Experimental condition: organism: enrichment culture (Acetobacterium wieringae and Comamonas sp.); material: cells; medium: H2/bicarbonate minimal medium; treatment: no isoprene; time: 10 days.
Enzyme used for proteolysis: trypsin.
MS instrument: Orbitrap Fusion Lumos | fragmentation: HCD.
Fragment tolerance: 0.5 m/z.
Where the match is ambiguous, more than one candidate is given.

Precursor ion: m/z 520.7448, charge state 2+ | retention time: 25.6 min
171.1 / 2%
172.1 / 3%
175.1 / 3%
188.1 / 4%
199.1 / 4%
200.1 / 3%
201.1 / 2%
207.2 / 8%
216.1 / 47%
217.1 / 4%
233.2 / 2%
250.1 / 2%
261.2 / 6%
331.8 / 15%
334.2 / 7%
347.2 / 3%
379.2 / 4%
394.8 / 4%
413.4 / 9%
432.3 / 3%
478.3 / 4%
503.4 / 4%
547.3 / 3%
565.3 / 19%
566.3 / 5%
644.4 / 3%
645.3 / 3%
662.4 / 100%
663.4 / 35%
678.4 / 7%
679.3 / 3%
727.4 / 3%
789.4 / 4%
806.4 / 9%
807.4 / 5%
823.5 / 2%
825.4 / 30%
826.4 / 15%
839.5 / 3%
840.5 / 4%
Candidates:
  TNYPSMTAR, probability 99%
Chemical formula: C43H69N13O15S; Monoisotopic mass: 1039.4757 Da; Matched intensity: 77%; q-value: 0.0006; Residues whose order the peaks leave open: T1-N2, T7-A8
Marked peaks:
662.4,y6
216.1,b2
663.4,y6 isotope
825.4,y7
565.3,y5
331.8,y6 2+
826.4,y7 isotope
413.4,y7 2+
566.3,y5 isotope
379.2,b3
478.3,y4
199.1,b2-NH3
188.1,a2
644.4,y6-H2O
547.3,y5-H2O
175.1,y1
347.2,y3